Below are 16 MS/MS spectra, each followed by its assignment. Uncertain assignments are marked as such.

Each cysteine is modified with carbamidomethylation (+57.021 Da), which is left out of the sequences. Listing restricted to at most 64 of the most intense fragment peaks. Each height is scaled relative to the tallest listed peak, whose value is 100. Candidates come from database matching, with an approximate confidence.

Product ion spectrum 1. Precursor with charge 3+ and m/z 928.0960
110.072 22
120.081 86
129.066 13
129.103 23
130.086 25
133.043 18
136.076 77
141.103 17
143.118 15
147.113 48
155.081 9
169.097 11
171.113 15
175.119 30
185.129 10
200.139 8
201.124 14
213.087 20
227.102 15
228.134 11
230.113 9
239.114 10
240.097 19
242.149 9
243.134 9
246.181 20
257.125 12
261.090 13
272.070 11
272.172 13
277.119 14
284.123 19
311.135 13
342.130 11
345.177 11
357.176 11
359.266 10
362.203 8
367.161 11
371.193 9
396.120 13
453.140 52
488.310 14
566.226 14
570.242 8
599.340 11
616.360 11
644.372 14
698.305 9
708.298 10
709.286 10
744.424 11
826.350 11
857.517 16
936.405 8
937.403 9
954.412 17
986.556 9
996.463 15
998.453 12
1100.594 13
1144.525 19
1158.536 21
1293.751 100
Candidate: QQAGPEDIDYFECQNELQQELVK selected as M+1
Chance of being right: 99%
Also possible: -
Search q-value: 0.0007
Protein match: Chromodomain-helicase-DNA-binding protein 1 (LOC126911471, A0A2H1VTI9)
Peak assignments:
147.113,y1
246.181,y2
359.266,y3
488.310,y4
616.360,y5
744.424,y6
857.517,y7
986.556,y8
1100.594,y9
257.125,b2
954.412,b9
129.103,y1-18
130.086,y1-17
599.340,y5-17
239.114,b2-18
240.097,b2-17
311.135,b3-17
708.298,b7-18
709.286,b7-17
936.405,b9-18
284.123,int GPE
342.130,int PED
357.176,int NEL
371.193,int ELQ
570.242,int PEDID
120.081,imm F
133.043,imm C(cam)
136.076,imm Y
937.403,b9-18 M+1

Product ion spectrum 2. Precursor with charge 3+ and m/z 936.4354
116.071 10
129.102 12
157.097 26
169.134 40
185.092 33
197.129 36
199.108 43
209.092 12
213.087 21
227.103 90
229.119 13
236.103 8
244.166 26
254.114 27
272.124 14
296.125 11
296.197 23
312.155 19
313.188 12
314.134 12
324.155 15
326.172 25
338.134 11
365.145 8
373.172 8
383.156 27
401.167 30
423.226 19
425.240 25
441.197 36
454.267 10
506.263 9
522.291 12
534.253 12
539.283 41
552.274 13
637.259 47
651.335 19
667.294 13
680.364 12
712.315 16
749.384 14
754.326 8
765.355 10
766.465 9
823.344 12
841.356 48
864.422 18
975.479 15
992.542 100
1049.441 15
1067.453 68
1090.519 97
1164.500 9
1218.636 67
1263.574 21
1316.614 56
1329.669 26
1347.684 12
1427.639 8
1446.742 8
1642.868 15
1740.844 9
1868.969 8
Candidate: SPSEPDVEPEPVVEPEPEVKPES(ph)PK
Chance of being right: 98%
Also possible: -
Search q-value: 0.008
Peak assignments:
244.166,y2
637.259,y5
765.355,y6
864.422,y7
1090.519,y9
1316.614,y11
1740.844,y15
185.092,b2
272.124,b3
401.167,b4
712.315,b7
841.356,b8
1067.453,b10
1164.500,b11
1263.574,b12
129.102,y1-18
313.188,y3-98
539.283,y5-98
992.542,y9-98
1218.636,y11-98
1347.684,y12-98
1427.639,y12-18
1446.742,y13-98
1642.868,y15-98
1868.969,y17-98
254.114,b3-18
383.156,b4-18
823.344,b8-18
1049.441,b10-18
157.097,a2
373.172,a4
169.134,int PV-28
197.129,int PV
199.108,int EP-28
209.092,int EP-18
213.087,int PD
227.103,int EP
229.119,int VE
296.125,int PSE-18
296.197,int PVV
312.155,int PDV
314.134,int PSE
324.155,int PEP
326.172,int VEP
423.226,int PEPV
425.240,int EPVV
441.197,int EPDV
454.267,int PEVK
522.291,int PEPVV
651.335,int PEPVVE
667.294,int PDVEPE
680.364,int PEPEVK

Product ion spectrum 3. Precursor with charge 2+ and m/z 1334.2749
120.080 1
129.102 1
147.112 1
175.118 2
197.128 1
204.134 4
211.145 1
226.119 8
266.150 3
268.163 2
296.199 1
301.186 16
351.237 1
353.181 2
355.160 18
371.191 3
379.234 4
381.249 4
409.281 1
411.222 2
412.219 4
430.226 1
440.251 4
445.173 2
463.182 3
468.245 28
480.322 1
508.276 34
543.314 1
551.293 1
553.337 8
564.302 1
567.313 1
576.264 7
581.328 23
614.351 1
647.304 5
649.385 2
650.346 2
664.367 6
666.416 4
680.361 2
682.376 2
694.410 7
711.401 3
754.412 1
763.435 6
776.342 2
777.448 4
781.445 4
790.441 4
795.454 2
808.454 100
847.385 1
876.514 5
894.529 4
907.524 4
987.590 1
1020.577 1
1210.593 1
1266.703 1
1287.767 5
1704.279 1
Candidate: LPQELITVISDGLPGLLVPPALEPGK selected as M+1
Chance of being right: 99%
Also possible: -
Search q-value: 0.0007
Peak assignments:
147.112,y1
204.134,y2
301.186,y3
430.226,y4
543.314,y5
614.351,y6
711.401,y7
808.454,y8
907.524,y9
1287.767,y13
211.145,b2
468.245,b4
581.328,b5
694.410,b6
795.454,b7
894.529,b8
1266.703,b12
129.102,y1-18
412.219,y4-18
790.441,y8-18
564.302,b5-17
777.448,b7-18
876.514,b8-18
440.251,a4
553.337,a5
666.416,a6
197.128,int VP
226.119,int PQ
266.150,int PPA
268.163,int GLP
353.181,int QEL-18
355.160,int PQE
371.191,int QEL
379.234,int PPAL
381.249,int LPGL
411.222,int PALE
508.276,int PPALE
682.376,int PQELIT

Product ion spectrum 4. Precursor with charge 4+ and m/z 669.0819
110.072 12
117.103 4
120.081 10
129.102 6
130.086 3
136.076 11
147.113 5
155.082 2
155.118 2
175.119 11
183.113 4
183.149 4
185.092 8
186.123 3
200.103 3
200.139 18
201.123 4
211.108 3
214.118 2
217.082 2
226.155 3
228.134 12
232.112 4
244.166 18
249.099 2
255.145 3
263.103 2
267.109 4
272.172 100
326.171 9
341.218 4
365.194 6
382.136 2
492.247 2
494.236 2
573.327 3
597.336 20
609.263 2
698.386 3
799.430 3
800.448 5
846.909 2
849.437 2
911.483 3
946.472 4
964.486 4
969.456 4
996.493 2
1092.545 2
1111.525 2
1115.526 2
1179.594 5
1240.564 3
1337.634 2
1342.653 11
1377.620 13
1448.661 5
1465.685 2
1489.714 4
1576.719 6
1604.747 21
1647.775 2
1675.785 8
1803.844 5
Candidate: VQHEDFGRPLYFDAQATTPIDPR
Chance of being right: 99%
Also possible: -
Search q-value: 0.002
Protein match: cysteine desulfurase (LOC118273453, A0A2H1VZL4)
Peak assignments:
175.119,y1
272.172,y2
597.336,y5
698.386,y6
799.430,y7
228.134,b2
365.194,b3
494.236,b4
609.263,b5
969.456,b8
1179.594,b10
1342.653,b11
1489.714,b12
1604.747,b13
1675.785,b14
1803.844,b15
255.145,y2-17
211.108,b2-17
200.139,a2
200.103,int AQ
249.099,int HE-18
263.103,int DF
267.109,int HE
326.171,int PID
382.136,int HED
110.072,imm H
120.081,imm F
136.076,imm Y

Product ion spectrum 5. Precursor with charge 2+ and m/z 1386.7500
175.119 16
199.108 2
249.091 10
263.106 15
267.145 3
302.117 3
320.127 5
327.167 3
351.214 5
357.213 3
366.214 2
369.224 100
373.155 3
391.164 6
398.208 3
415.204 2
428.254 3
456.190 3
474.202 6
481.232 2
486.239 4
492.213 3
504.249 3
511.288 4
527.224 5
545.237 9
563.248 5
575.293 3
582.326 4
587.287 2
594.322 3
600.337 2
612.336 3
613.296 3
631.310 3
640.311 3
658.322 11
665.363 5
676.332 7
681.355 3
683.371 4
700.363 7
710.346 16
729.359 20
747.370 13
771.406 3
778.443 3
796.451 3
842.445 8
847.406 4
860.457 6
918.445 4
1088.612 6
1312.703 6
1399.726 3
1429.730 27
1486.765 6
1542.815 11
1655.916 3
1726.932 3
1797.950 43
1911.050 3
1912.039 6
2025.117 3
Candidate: M(ox)TAATALAILPTLSSPALLAHPEDPPR selected as M+2
Chance of being right: 99%
Also possible: -
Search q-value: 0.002
Peak assignments:
175.119,y1
369.224,y3
613.296,y5
710.346,y6
847.406,y7
918.445,y8
1312.703,y12
1399.726,y13
700.363,y13^2
1486.765,y14
1797.950,y17
1911.050,y18
249.091,b2
320.127,b3
391.164,b4
492.213,b5
563.248,b6
676.332,b7
747.370,b8
860.457,b9
351.214,y3-18
302.117,b3-18
327.167,b4-64
373.155,b4-18
474.202,b5-18
545.237,b6-18
612.336,b7-64
658.322,b7-18
683.371,b8-64
729.359,b8-18
796.451,b9-64
842.445,b9-18
199.108,int PT
357.213,int ATAL
1912.039,y18 M+1

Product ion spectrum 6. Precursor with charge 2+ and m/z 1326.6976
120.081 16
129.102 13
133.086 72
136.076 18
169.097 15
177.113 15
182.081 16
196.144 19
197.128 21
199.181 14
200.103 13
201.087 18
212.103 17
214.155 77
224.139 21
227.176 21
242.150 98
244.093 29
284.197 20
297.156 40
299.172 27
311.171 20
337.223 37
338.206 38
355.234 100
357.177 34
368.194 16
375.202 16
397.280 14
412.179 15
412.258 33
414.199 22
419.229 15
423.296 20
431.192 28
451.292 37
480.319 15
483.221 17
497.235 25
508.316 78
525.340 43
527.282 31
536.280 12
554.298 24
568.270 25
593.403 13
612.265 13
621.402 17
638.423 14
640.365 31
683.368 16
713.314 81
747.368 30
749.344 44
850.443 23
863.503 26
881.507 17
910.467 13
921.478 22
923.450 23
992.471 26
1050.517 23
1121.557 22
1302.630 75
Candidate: QILLGIQDLLNEPNVKDPAQAEAY
Chance of being right: 90%
Also possible: -
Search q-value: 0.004
Protein match: SFRICE_003562 (LOC118268950, A0A2H1VQQ8)
Peak assignments:
182.081,y1
749.344,y7
992.471,y9
1302.630,y12
242.150,b2
355.234,b3
525.340,b5
638.423,b6
881.507,b8
224.139,b2-18
337.223,b3-18
338.206,b3-17
451.292,b4-17
508.316,b5-17
621.402,b6-17
863.503,b8-18
214.155,a2
169.097,int PA
199.181,int IL-28
200.103,int AQ
201.087,int AE
212.103,int PN
227.176,int IL
244.093,int QD
284.197,int LLG
297.156,int PAQ
299.172,int GIQ
311.171,int PNV
357.177,int IQD
368.194,int PAQA
397.280,int ILLG
412.258,int LGIQ
414.199,int GIQD
497.235,int PAQAE
568.270,int PAQAEA
136.076,imm Y

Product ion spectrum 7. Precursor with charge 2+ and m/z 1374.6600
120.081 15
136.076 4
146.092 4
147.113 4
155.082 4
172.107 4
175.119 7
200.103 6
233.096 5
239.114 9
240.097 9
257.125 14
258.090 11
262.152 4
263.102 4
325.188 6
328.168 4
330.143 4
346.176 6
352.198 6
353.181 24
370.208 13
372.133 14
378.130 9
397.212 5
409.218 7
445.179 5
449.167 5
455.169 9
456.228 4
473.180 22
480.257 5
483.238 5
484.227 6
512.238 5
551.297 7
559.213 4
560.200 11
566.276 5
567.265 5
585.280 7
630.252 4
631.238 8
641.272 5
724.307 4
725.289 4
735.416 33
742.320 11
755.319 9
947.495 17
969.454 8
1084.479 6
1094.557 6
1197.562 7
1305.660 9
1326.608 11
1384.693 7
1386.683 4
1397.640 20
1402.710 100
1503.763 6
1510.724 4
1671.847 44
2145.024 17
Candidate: QQLMTPCN(deam)TPATPPNFPDALAAFSR selected as M+2
Chance of being right: 80%
Also possible: QQLMTPCNTPATPPNFPDALAAFSR selected as M+3 (prob. 10%)
Peak assignments for the leading candidate:
175.119,y1
262.152,y2
409.218,y3
480.257,y4
551.297,y5
735.416,y7
947.495,y9
1094.557,y10
1305.660,y12
1402.710,y13
1503.763,y14
1671.847,y16
2145.024,y20
257.125,b2
370.208,b3
1384.693,y13-18
239.114,b2-18
240.097,b2-17
352.198,b3-18
353.181,b3-17
483.238,b4-18
484.227,b4-17
233.096,int MT
258.090,int PC
456.228,int PPNF
120.081,imm F

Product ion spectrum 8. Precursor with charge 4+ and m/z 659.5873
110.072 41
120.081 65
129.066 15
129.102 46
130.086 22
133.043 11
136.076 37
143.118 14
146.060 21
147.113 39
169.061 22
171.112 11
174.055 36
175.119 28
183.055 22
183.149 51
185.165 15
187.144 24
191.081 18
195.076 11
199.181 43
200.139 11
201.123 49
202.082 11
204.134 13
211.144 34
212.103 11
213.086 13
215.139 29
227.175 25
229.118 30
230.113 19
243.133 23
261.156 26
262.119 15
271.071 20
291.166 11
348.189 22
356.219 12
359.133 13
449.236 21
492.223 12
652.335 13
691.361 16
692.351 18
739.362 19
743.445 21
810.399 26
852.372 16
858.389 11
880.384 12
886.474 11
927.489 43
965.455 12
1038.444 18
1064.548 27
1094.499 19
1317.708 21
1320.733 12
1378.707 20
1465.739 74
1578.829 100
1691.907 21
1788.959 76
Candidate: AWDLETQ(deam)PLLSSNLHHVELTSGGK selected as M+2
Chance of being right: 85%
Also possible: -
Peak assignments:
147.113,y1
204.134,y2
261.156,y3
348.189,y4
449.236,y5
691.361,y7
927.489,y9
1064.548,y10
1378.707,y13
1465.739,y14
1578.829,y15
1691.907,y16
1788.959,y17
129.102,y1-18
130.086,y1-17
886.474,y17-17^2
202.082,int SGG
110.072,imm H

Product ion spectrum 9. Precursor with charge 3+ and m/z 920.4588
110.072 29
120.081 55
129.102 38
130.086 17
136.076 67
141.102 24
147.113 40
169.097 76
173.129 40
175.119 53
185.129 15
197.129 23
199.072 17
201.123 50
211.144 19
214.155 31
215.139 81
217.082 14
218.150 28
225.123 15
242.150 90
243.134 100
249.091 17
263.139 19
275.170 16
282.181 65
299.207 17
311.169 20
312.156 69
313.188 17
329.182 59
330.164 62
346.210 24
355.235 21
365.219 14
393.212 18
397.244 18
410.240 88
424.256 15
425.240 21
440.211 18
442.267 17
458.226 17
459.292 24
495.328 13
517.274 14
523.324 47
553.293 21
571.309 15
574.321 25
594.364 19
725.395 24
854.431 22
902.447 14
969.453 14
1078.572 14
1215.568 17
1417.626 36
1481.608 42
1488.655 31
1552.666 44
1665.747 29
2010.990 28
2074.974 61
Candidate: LESLQLPALQLASDYM(ox)DEHELQAK selected as M+1
Chance of being right: 99%
Also possible: -
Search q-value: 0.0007
Peak assignments:
147.113,y1
218.150,y2
346.210,y3
459.292,y4
725.395,y6
854.431,y7
969.453,y8
1481.608,y12
1552.666,y13
1665.747,y14
2074.974,y18
243.134,b2
330.164,b3
571.309,b5
129.102,y1-18
130.086,y1-17
201.123,y2-17
329.182,y3-17
442.267,y4-17
1215.568,y10-64
1417.626,y12-64
1488.655,y13-64
2010.990,y18-64
225.123,b2-18
312.156,b3-18
425.240,b4-18
553.293,b5-18
215.139,a2
141.102,int PA-28
169.097,int PA
185.129,int AL
199.072,int ES-18
211.144,int LP
214.155,int LQ-28
217.082,int ES
242.150,int LQ
282.181,int LPA
313.188,int ALQ
355.235,int LQL
410.240,int QLPA
458.226,int ESLQ
523.324,int PALQL
594.364,int PALQLA
110.072,imm H
136.076,imm Y

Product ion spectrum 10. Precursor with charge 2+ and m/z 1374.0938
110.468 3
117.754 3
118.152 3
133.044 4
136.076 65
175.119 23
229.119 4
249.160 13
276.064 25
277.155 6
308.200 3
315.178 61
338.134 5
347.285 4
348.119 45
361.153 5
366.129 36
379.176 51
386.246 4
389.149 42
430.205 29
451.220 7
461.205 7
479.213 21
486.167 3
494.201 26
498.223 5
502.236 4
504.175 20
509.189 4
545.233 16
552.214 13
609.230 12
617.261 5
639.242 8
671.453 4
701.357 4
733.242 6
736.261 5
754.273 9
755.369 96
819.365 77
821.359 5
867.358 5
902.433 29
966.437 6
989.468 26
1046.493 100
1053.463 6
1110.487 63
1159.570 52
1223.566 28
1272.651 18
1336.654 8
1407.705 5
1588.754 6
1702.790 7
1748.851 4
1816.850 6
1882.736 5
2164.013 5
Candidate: N(deam)SYICDIDNDEALLGSFPIDDGM(ox)R
Chance of being right: 98%
Also possible: -
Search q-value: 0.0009
Peak assignments:
175.119,y1
379.176,y3
494.201,y4
609.230,y5
819.365,y7
966.437,y8
1053.463,y9
1110.487,y10
1223.566,y11
1336.654,y12
1407.705,y13
366.129,b3
479.213,b4
639.242,b5
754.273,b6
867.358,b7
315.178,y3-64
430.205,y4-64
545.233,y5-64
755.369,y7-64
902.433,y8-64
989.468,y9-64
1046.493,y10-64
1159.570,y11-64
1272.651,y12-64
348.119,b3-18
461.205,b4-18
736.261,b6-18
338.134,a3
451.220,a4
229.119,int DI
249.160,int YI-28
276.064,int CD
277.155,int YI
389.149,int ICD
502.236,int ICDI
504.175,int CDID
552.214,int YICD
133.044,imm C(cam)
136.076,imm Y

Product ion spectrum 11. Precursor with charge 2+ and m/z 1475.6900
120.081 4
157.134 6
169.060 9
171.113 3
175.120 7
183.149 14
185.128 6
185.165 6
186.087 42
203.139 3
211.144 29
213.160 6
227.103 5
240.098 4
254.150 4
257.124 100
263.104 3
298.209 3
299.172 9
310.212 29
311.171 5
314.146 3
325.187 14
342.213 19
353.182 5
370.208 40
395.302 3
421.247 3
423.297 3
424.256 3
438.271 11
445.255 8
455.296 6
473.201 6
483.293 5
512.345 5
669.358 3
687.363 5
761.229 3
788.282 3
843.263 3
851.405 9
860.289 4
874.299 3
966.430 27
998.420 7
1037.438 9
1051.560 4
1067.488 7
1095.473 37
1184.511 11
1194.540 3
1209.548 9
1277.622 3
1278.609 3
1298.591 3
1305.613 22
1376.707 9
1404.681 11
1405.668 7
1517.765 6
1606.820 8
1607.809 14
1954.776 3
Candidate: GQAIIGEN(deam)DDDDVPPIHGFSDDEPLVIA selected as M+1
Chance of being right: 30%
Also possible: GQAIIGENDDDDVPPIHGFSDDEPLVIA selected as M+2 (prob. 10%)
Peak assignments for the leading candidate:
203.139,y2
512.345,y5
1606.820,y15
186.087,b2
257.124,b3
370.208,b4
483.293,b5
669.358,b7
185.128,y2-18
169.060,b2-17
240.098,b3-17
353.182,b4-17
342.213,a4
455.296,a5
310.212,int PLV
423.297,int PLVI
445.255,int PPIH
120.081,imm F
1607.809,y15 M+1

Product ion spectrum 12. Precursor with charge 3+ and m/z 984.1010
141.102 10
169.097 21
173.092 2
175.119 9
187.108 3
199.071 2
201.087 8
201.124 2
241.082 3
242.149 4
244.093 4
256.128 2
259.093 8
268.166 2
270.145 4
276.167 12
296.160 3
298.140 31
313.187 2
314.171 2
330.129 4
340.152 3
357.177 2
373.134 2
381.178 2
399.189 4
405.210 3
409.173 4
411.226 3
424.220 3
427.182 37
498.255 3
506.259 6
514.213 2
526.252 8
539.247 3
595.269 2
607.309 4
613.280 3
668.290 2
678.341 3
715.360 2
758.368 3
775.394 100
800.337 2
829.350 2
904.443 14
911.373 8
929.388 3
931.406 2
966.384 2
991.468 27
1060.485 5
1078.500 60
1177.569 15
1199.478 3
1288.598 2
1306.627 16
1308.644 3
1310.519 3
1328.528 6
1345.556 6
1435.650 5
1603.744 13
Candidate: EALQDENESNSGAPAEEVSSEPATTETR selected as M+2
Chance of being right: 99%
Also possible: -
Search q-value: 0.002
Peak assignments:
175.119,y1
276.167,y2
405.210,y3
506.259,y4
607.309,y5
678.341,y6
775.394,y7
904.443,y8
991.468,y9
1078.500,y10
1177.569,y11
1306.627,y12
1435.650,y13
1603.744,y15
201.087,b2
314.171,b3
800.337,b7
929.388,b8
1345.556,b13
758.368,y7-17
1060.485,y10-18
1288.598,y12-18
296.160,b3-18
424.220,b4-18
539.247,b5-18
668.290,b6-18
911.373,b8-18
1199.478,b11-18
1328.528,b13-17
173.092,a2
141.102,int AP-28
169.097,int AP
187.108,int VS
241.082,int EE-18
242.149,int LQ
244.093,int QD
259.093,int EE
270.145,int PAT
298.140,int PAE
313.187,int ALQ
330.129,int AEE
357.177,int LQD
373.134,int QDE
399.189,int EPAT
427.182,int PAEE
526.252,int PAEEV
613.280,int PAEEVS

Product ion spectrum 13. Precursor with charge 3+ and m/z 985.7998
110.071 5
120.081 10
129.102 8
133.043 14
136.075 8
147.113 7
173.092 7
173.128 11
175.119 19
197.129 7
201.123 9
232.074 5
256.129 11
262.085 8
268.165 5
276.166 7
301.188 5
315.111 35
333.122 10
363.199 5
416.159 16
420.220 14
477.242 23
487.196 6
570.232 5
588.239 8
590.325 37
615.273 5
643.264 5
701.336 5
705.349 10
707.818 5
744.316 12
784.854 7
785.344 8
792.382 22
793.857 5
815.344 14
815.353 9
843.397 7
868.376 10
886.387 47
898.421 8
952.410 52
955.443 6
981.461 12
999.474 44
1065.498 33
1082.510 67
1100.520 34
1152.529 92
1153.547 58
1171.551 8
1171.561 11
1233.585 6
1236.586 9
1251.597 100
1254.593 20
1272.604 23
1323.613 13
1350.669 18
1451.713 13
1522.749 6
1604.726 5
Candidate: TPGGSSGAEAALTATCATVVSLCSDLGGSTR selected as M+1
Chance of being right: 98%
Also possible: -
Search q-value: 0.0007
Peak assignments:
175.119,y1
276.166,y2
363.199,y3
420.220,y4
477.242,y5
590.325,y6
705.349,y7
792.382,y8
952.410,y9
1065.498,y10
1152.529,y11
1251.597,y12
1350.669,y13
1451.713,y14
1522.749,y15
256.129,b3
615.273,b8
744.316,b9
815.353,b10
886.387,b11
999.474,b12
1100.520,b13
1171.561,b14
1272.604,b15
1604.726,b18
1233.585,y12-18
868.376,b11-18
981.461,b12-18
1082.510,b13-18
1153.547,b14-18
1254.593,b15-18
173.092,int TA
173.128,int TV-28
201.123,int TV
232.074,int CA
262.085,int TC
315.111,int ATC-18
333.122,int ATC
133.043,imm C(cam)

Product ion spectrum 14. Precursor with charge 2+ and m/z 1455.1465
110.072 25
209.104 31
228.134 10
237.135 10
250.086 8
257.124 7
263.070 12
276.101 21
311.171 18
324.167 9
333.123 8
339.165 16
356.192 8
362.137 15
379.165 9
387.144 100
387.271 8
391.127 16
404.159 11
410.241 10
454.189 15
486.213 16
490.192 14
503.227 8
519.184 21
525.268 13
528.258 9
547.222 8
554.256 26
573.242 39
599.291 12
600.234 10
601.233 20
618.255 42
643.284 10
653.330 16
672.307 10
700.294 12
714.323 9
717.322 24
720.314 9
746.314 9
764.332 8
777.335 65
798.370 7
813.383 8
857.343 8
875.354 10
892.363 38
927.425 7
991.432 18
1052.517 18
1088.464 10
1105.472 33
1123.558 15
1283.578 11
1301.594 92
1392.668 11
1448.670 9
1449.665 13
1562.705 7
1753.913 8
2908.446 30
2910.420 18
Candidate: VDM(ox)QGAVQDQGTTNFPVNVDGFSVHAC
Chance of being right: 99%
Also possible: -
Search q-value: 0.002
Peak assignments:
250.086,y2
387.144,y3
486.213,y4
573.242,y5
720.314,y6
777.335,y7
892.363,y8
991.432,y9
1105.472,y10
1301.594,y12
1448.670,y13
1562.705,y14
362.137,b3
490.192,b4
547.222,b5
618.255,b6
717.322,b7
1088.464,b10
1283.578,y12-18
554.256,b6-64
601.233,b6-17
653.330,b7-64
700.294,b7-17
209.104,int HA
228.134,int VQ
237.135,int VH
257.124,int QGA
263.070,int DM(ox)
276.101,int M(ox)Q
311.171,int PVN
324.167,int SVH
333.123,int M(ox)QG
356.192,int QGAV
391.127,int DM(ox)Q
404.159,int M(ox)QGA
410.241,int PVNV
525.268,int PVNVD
110.072,imm H
1449.665,y13 M+1

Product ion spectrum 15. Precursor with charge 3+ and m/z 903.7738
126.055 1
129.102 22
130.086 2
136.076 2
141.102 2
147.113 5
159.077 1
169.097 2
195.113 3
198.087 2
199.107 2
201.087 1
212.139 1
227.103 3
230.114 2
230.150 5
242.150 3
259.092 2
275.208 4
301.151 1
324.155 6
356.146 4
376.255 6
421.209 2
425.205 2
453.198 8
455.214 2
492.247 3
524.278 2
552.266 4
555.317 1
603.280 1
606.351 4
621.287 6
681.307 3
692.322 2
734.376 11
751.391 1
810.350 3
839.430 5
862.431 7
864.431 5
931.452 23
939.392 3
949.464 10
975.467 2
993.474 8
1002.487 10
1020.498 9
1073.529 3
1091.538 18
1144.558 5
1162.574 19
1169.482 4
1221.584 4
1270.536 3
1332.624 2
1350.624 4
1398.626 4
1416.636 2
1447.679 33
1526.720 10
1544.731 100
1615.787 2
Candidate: KYEAELQSAAAPPEEVEEETETKK selected as M+3
Chance of being right: 99%
Also possible: -
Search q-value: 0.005
Peak assignments:
147.113,y1
275.208,y2
376.255,y3
606.351,y5
864.431,y7
993.474,y8
1221.584,y10
1350.624,y11
1447.679,y12
1544.731,y13
421.209,b3
492.247,b4
621.287,b5
734.376,b6
862.431,b7
949.464,b8
1020.498,b9
1091.538,b10
1162.574,b11
129.102,y1-18
130.086,y1-17
975.467,y8-18
1332.624,y11-18
1526.720,y13-18
603.280,b5-18
931.452,b8-18
1002.487,b9-18
1073.529,b10-18
1144.558,b11-18
141.102,int AP-28
159.077,int SA
169.097,int AP
195.113,int PP
199.107,int PE-28
201.087,int EA
212.139,int TK-18
227.103,int PE
230.114,int SAA
230.150,int TK
242.150,int LQ
259.092,int EE
301.151,int SAAA
324.155,int PPE
356.146,int PEE
453.198,int PPEE
455.214,int PEEV
552.266,int PPEEV
681.307,int PPEEVE
136.076,imm Y

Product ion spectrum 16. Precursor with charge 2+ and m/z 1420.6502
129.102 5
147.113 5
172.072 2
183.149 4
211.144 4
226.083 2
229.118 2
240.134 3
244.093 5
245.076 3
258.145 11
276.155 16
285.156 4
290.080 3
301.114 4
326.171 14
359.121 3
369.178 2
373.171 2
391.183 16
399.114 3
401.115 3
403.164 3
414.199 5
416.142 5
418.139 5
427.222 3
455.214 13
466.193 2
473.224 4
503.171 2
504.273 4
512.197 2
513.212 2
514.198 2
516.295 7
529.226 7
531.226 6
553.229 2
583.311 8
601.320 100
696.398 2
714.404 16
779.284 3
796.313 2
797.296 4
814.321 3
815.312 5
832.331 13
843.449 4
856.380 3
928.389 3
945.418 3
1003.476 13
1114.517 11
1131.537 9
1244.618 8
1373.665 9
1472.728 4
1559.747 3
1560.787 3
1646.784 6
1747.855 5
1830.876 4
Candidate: IGNEDSTDIM(ox)TSSVEIQCELPLDEK selected as M+1
Chance of being right: 99%
Also possible: -
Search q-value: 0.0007
Peak assignments:
147.113,y1
276.155,y2
391.183,y3
601.320,y5
714.404,y6
843.449,y7
1003.476,y8
1131.537,y9
1244.618,y10
1373.665,y11
1472.728,y12
1646.784,y14
1747.855,y15
285.156,b3
414.199,b4
529.226,b5
832.331,b8
945.418,b9
129.102,y1-18
258.145,y2-18
373.171,y3-18
583.311,y5-18
696.398,y6-18
1114.517,y9-17
1830.876,y16-64
512.197,b5-17
814.321,b8-18
815.312,b8-17
928.389,b9-17
172.072,int GN
183.149,int LP-28
211.144,int LP
226.083,int NE-18
229.118,int DI
244.093,int NE
245.076,int ED
290.080,int CE
301.114,int GNE
326.171,int PLD
359.121,int NED
403.164,int CEL
416.142,int GNED
418.139,int QCE
455.214,int PLDE
531.226,int EIQC

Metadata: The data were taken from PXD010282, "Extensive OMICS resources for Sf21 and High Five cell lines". Species listed for the study: Spodoptera frugiperda and Trichoplusia ni. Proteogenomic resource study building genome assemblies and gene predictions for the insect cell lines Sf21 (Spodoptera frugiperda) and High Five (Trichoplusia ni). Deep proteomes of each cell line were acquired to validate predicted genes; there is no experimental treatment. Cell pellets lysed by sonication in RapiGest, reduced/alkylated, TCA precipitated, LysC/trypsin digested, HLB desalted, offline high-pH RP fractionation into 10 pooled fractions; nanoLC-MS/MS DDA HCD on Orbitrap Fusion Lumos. The proteins had been digested by trypsin. Charge deconvolution was applied to those fragments whose charge was readable.